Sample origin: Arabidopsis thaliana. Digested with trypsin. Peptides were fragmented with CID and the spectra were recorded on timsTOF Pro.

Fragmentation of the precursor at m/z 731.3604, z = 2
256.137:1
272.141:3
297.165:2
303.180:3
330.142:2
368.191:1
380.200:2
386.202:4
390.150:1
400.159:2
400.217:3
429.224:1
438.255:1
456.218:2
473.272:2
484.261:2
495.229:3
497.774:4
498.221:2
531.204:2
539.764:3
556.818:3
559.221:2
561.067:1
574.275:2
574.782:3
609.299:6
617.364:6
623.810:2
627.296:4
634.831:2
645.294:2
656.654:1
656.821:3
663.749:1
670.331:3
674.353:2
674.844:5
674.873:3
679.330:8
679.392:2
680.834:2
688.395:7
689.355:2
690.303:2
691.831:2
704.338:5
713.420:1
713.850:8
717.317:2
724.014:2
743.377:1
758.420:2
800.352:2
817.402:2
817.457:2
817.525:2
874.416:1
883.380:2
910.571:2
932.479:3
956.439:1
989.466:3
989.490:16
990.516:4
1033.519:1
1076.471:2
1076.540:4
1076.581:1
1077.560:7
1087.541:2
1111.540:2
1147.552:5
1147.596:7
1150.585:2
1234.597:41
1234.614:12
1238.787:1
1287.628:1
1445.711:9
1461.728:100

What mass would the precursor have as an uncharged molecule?
Subtract 1.00728 from the m/z and multiply the result by 2: 1460.706 Da.

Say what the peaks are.
303.18: y2 | 368.19: b4-H2O | 386.20: b4 | 400.22: y6-H2O^2+ | 456.22: b5-NH3 | 574.28: y10^2+ | 574.78: y10^2+ 13C | 617.36: y4 | 645.29: b7 | 674.35: y12^2+ | 688.40: y5 | 932.48: y7 | 989.49: y8 | 1076.54: y9 | 1147.55: y10 | 1234.60: y11 | 1287.63: b12 | 1461.73: prec

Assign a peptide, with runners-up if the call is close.
NLSASGDEAWKQR
Assignment confidence: secure

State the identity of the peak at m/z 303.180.
That peak, m/z 303.180, is y2: the last 2 residues (QR), charge 1+.

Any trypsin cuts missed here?
1, on the C-terminal side of K11.